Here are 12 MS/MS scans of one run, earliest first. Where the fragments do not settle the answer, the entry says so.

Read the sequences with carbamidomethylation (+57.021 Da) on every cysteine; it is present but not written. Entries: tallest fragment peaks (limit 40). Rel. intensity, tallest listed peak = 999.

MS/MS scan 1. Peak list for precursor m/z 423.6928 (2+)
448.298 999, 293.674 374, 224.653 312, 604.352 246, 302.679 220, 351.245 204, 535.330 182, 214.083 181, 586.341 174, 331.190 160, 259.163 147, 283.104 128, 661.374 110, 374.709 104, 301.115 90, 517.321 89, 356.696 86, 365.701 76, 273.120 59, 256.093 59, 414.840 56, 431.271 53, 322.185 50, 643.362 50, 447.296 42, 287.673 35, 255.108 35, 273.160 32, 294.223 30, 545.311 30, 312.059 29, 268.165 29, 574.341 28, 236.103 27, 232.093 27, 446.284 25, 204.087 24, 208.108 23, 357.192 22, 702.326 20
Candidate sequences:
#1 SGS[Phospho]SPGLR[Label:13C(6)], 70%
#2 SGSS[Phospho]PGLR[Label:13C(6)], 20%
Peak assignments, assuming the first: 448.30 is y4, 224.65 is y4^2, 604.35 is y6-H3PO4, 302.68 is y6-H3PO4^2, 351.25 is y3, 535.33 is y5, 214.08 is b3-H3PO4, 331.19 is y7-H3PO4^2, 259.16 is y5-H2O^2, 661.37 is y7-H3PO4, 374.71 is prec-H3PO4^2, 301.12 is b4-H3PO4, 517.32 is y5-H2O, 431.27 is y4-NH3, 294.22 is y2, 312.06 is b3, 268.17 is y5^2, 702.33 is y6

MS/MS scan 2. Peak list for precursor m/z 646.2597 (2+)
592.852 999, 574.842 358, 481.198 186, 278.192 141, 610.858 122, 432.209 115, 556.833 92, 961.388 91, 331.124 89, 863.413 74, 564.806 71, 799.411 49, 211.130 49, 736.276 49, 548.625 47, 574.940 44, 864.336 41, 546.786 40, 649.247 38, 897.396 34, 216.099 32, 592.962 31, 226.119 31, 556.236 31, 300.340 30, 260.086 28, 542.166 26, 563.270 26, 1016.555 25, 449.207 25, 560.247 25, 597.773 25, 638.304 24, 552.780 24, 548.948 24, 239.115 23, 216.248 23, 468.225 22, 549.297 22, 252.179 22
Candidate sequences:
#1 ASGDPGASGM[Oxidation]S[Phospho]PR[Label:13C(6)], 98%
Peak assignments: 481.20 is y9^2, 278.19 is y2, 432.21 is y9-H3PO4^2, 961.39 is y9, 331.12 is b4, 863.41 is y9-H3PO4, 736.28 is y6, 864.34 is y8, 649.25 is y5, 897.40 is y9-CH4SO, 216.10 is b3, 226.12 is internal PGA, 556.24 is b7, 260.09 is internal SGD, 638.30 is y6-H3PO4

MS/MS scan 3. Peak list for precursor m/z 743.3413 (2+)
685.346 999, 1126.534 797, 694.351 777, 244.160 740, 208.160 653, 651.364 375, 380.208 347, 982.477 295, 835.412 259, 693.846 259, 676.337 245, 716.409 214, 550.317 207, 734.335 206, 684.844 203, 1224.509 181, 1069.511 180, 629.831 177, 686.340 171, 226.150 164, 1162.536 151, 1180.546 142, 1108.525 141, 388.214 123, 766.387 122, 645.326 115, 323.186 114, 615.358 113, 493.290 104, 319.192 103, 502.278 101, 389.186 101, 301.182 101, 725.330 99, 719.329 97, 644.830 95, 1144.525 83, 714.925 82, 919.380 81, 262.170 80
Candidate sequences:
#1 EK[Label:2H(4)]GSFS[Phospho]DTGLGDGK[Label:2H(4)], 95%
Peak assignments: 1126.53 is y12-H3PO4, 694.35 is prec-H3PO4^2, 244.16 is b2-H2O, 208.16 is y2, 651.36 is y7, 380.21 is y4, 982.48 is y10-H3PO4, 835.41 is y9-H3PO4, 550.32 is y6, 734.34 is prec-H2O^2, 1224.51 is y12, 1069.51 is y11-H3PO4, 629.83 is y13-H3PO4^2, 1180.55 is b12-H3PO4, 388.21 is b4-H2O, 766.39 is y8, 323.19 is y3, 493.29 is y5, 319.19 is b3, 301.18 is b3-H2O, 262.17 is b2

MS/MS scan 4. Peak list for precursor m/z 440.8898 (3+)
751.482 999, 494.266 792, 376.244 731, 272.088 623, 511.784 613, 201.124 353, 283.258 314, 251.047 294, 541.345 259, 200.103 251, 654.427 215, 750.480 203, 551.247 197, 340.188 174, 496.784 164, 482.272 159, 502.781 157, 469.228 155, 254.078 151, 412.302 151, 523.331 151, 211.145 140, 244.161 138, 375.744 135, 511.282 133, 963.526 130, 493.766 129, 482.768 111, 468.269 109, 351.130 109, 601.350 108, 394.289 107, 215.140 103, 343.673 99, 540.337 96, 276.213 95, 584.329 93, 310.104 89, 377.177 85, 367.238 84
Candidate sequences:
#1 SISS[Phospho]DPLEEK[Label:2H(4)]K[Label:2H(4)], 90%
#2 SIS[Phospho]SDPLEEK[Label:2H(4)]K[Label:2H(4)], 5%
Peak assignments, assuming the first: 751.48 is y6, 376.24 is y6^2, 511.78 is y9-H3PO4^2, 201.12 is b2, 283.26 is y2, 541.35 is y4, 654.43 is y5, 340.19 is internal PLE, 469.23 is internal PLEE, 412.30 is y3, 523.33 is y4-H2O, 211.15 is internal PL, 468.27 is y8-H3PO4^2, 601.35 is internal PLEEK[Label:2H(4)], 394.29 is y3-H2O, 367.24 is y6-H2O^2

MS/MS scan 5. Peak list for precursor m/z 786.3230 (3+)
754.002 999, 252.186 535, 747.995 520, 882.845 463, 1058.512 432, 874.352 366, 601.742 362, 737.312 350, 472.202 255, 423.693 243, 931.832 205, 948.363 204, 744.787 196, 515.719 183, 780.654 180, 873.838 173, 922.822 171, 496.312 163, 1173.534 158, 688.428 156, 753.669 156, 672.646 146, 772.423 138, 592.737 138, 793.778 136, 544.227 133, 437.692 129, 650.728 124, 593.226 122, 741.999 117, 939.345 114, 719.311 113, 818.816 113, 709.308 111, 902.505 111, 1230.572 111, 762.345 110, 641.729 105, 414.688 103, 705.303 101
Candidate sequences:
#1 EDDR[Label:13C(6)]SQHS[Phospho]SGNGNDFEMITK[Label:2H(4)], 80%
#2 EDDR[Label:13C(6)]SQHSS[Phospho]GNGNDFEMITK[Label:2H(4)], 10%
Peak assignments, assuming the first: 252.19 is y2, 1058.51 is y9, 737.31 is b6, 472.20 is b8-H3PO4^2, 515.72 is b9-H3PO4^2, 780.65 is prec-NH3^3, 922.82 is b16-NH3^2, 496.31 is y4, 753.67 is prec-H3PO4^3, 772.42 is y6, 544.23 is b10-H3PO4^2, 437.69 is b7^2, 593.23 is b10^2, 719.31 is b6-H2O, 641.73 is b11-NH3^2

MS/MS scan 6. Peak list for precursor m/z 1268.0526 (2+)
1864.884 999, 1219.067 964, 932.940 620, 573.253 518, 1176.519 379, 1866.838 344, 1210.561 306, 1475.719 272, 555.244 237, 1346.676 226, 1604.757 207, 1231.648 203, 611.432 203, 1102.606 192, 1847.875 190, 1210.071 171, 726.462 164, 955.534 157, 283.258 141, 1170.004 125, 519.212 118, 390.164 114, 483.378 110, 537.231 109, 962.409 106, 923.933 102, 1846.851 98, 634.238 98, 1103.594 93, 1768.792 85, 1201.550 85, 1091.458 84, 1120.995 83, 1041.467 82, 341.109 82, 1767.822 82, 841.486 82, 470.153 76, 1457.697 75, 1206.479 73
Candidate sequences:
#1 LS[Phospho]SSSEPYEEDEFNDDQSIK[Label:2H(4)]K[Label:2H(4)], 30%
#2 LSS[Phospho]SSEPYEEDEFNDDQSIK[Label:2H(4)]K[Label:2H(4)], 25%
#3 LSSS[Phospho]SEPYEEDEFNDDQSIK[Label:2H(4)]K[Label:2H(4)], 25%
#4 LSSSS[Phospho]EPYEEDEFNDDQSIK[Label:2H(4)]K[Label:2H(4)], 20%
Peak assignments, assuming the first: 1864.88 is y15, 1219.07 is prec-H3PO4^2, 932.94 is y15^2, 573.25 is b6-H3PO4, 1475.72 is y12, 1346.68 is y11, 1604.76 is y13, 1231.65 is y10, 611.43 is y5, 1102.61 is y9, 1847.88 is y15-NH3, 726.46 is y6, 955.53 is y8, 283.26 is y2, 519.21 is internal EPYE, 390.16 is internal EPY, 483.38 is y4, 962.41 is b9-H3PO4, 923.93 is y15-H2O^2, 1846.85 is y15-H2O, 634.24 is internal PYEED, 1091.46 is b10-H3PO4, 1767.82 is y14, 841.49 is y7, 1457.70 is y12-H2O, 1206.48 is b11-H3PO4

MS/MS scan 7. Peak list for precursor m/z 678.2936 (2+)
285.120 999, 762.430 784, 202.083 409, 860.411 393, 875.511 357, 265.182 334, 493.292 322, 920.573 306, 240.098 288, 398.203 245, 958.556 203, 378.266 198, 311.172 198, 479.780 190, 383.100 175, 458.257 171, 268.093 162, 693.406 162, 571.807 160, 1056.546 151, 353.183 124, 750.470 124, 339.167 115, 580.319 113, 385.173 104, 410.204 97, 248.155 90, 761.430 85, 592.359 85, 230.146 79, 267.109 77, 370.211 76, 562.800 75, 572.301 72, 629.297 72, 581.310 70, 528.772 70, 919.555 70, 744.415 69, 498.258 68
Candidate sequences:
#1 SNT[Phospho]IS[Phospho]TVDLNK[Label:2H(4)], 75%
#2 S[Phospho]NTIS[Phospho]TVDLNK[Label:2H(4)], 15%
Peak assignments, assuming the first: 285.12 is b3-H3PO4, 762.43 is y7-H3PO4, 202.08 is b2, 860.41 is y7, 875.51 is y8-H3PO4, 265.18 is y2, 493.29 is y4, 398.20 is b4-H3PO4, 378.27 is y3, 383.10 is b3, 693.41 is y6, 1056.55 is y9-H3PO4, 248.16 is y2-NH3, 592.36 is y5, 629.30 is prec-H3PO4^2, 528.77 is y9-H3PO4^2

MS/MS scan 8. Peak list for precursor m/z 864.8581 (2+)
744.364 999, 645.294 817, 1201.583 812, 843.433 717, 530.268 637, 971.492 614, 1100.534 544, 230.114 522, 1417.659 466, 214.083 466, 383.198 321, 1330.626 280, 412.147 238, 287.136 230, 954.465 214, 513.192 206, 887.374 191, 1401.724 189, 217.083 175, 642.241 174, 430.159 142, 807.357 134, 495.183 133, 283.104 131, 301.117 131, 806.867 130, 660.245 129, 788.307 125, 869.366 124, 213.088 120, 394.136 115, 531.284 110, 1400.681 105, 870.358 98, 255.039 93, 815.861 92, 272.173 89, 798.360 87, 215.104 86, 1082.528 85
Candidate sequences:
#1 SS[Phospho]GSETEQVVDFSDR[Label:13C(6)], 50%
#2 S[Phospho]SGSETEQVVDFSDR[Label:13C(6)], 45%
Peak assignments, assuming the first: 744.36 is y6, 645.29 is y5, 1201.58 is y10, 843.43 is y7, 530.27 is y4, 971.49 is y8, 1100.53 is y9, 1417.66 is y12, 214.08 is b3-H3PO4, 383.20 is y3, 1330.63 is y11, 954.47 is y8-NH3, 887.37 is b9-H3PO4, 217.08 is internal SE, 430.16 is b5-H3PO4, 301.12 is b4-H3PO4, 660.25 is b7-H3PO4, 788.31 is b8-H3PO4, 255.04 is b2, 215.10 is internal VD, 1082.53 is y9-H2O

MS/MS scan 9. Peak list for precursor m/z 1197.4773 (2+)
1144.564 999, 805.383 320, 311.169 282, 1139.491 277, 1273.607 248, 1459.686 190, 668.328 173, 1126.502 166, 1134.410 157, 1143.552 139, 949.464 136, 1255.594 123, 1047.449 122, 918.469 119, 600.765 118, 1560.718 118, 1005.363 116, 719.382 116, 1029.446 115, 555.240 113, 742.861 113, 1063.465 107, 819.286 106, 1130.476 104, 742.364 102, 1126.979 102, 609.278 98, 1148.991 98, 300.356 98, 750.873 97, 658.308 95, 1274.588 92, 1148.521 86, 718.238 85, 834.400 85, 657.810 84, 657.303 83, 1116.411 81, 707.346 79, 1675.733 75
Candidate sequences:
#1 GY[Phospho]TSDDDTWEPEIHLEDCK[Label:2H(4)], 70%
#2 GYTS[Phospho]DDDTWEPEIHLEDCK[Label:2H(4)], 20%
#3 GYT[Phospho]SDDDTWEPEIHLEDCK[Label:2H(4)], 5%
Peak assignments, assuming the first: 1144.56 is y9, 805.38 is y6, 311.17 is y2, 1273.61 is y10, 1459.69 is y11, 668.33 is y5, 1255.59 is y10-H2O, 1047.45 is y17^2, 918.47 is y7, 555.24 is y4

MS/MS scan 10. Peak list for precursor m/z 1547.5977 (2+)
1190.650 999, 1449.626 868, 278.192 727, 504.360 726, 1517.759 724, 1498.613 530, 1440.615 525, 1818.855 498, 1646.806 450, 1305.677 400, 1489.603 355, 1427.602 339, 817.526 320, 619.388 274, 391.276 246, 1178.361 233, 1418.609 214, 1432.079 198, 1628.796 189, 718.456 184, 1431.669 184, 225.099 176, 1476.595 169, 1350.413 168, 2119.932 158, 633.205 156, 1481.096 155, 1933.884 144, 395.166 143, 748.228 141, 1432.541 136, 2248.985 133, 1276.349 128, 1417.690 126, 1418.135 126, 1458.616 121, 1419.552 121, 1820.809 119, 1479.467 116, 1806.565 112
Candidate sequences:
#1 HSTS[Phospho]GT[Phospho]DEGEDGDEPDDGSNDVVDLLPR[Label:13C(6)], 55%
#2 HST[Phospho]SGT[Phospho]DEGEDGDEPDDGSNDVVDLLPR[Label:13C(6)], 20%
#3 HST[Phospho]S[Phospho]GTDEGEDGDEPDDGSNDVVDLLPR[Label:13C(6)], 15%
#4 HS[Phospho]TSGT[Phospho]DEGEDGDEPDDGSNDVVDLLPR[Label:13C(6)], 5%
Peak assignments, assuming the first: 1190.65 is y11, 278.19 is y2, 504.36 is y4, 1517.76 is y14, 1498.61 is prec-H3PO4^2, 1818.86 is y17, 1646.81 is y15, 1305.68 is y12, 817.53 is y7, 619.39 is y5, 391.28 is y3, 1178.36 is b11-H3PO4, 1628.80 is y15-H2O, 718.46 is y6, 225.10 is b2, 1350.41 is b13-H3PO4, 2119.93 is y20, 633.21 is b6-H3PO4, 1933.88 is y18, 395.17 is b4-H3PO4, 748.23 is b7-H3PO4, 2248.99 is y21, 1276.35 is b11, 1479.47 is b14-H3PO4, 1806.57 is b17-H3PO4

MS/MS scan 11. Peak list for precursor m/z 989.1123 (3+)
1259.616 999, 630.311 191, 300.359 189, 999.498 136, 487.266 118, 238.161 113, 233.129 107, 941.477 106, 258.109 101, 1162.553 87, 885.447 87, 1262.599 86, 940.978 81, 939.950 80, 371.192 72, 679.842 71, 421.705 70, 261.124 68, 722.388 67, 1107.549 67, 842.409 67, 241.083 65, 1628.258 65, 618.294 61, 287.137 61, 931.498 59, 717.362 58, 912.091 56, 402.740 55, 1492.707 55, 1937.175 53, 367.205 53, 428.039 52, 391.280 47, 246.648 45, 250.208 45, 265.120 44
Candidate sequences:
#1 TS[Phospho]SISGPLS[Phospho]PAYTGQVPYNYNQLEGR[Label:13C(6)], 20%
#2 TSS[Phospho]ISGPLS[Phospho]PAYTGQVPYNYNQLEGR[Label:13C(6)], 20%
#3 TSSIS[Phospho]GPLS[Phospho]PAYTGQVPYNYNQLEGR[Label:13C(6)], 15%
#4 T[Phospho]SSISGPLS[Phospho]PAYTGQVPYNYNQLEGR[Label:13C(6)], 10%
Peak assignments, assuming the first: 1259.62 is y10, 630.31 is y10^2, 999.50 is y8, 238.16 is y2, 233.13 is internal PY-CO, 258.11 is b3-H3PO4, 1162.55 is y9, 885.45 is y7, 939.95 is y16^2, 371.19 is b4-H3PO4, 679.84 is y11^2, 261.12 is internal PY, 722.39 is y6, 287.14 is internal TGQ, 367.21 is y3, 265.12 is internal YT

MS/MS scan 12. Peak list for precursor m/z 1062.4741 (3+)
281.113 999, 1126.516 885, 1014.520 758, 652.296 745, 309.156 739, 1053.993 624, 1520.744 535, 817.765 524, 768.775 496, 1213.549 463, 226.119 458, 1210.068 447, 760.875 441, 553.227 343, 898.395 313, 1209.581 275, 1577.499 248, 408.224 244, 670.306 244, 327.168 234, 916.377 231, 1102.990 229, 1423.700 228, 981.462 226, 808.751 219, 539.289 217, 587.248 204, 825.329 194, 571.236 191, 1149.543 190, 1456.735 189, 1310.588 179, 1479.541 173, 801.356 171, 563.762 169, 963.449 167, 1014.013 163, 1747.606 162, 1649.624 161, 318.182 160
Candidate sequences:
#1 DEPQTVPDVPSFGES[Phospho]PPLSPIDM[Oxidation]DTQER[Label:13C(6)], 65%
#2 DEPQTVPDVPS[Phospho]FGESPPLSPIDM[Oxidation]DTQER[Label:13C(6)], 20%
Peak assignments, assuming the first: 1126.52 is y9, 652.30 is b6-H2O, 309.16 is internal PQT-H2O, 1053.99 is y19-H3PO4^2, 1520.74 is y13, 1213.55 is y10, 226.12 is internal PQ, 760.88 is y13^2, 553.23 is b5-H2O, 1209.58 is y22-H3PO4^2, 670.31 is b6, 327.17 is internal PQT, 916.38 is y7, 1102.99 is y19^2, 1423.70 is y12, 981.46 is b9, 539.29 is y4, 571.24 is b5, 1456.74 is y13-CH4SO, 801.36 is y6, 563.76 is y9^2, 963.45 is b9-H2O

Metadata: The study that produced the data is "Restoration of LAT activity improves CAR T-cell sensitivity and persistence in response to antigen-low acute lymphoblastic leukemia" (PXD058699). Origin (species): Homo sapiens. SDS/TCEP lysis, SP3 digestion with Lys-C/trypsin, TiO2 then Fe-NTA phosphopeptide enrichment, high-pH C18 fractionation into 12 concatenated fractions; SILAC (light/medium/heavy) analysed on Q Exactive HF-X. Sample details: strain: Jurkat (CD22BBz CAR clone) co-incubated with NALM6; material: cells; time: 15 min co-incubation; extract: phosphopeptides (TiO2 and Fe-NTA enrichment); fraction: high pH fraction 6. Digested with trypsin. Instrument = Q Exactive HF-X; fragmentation = HCD.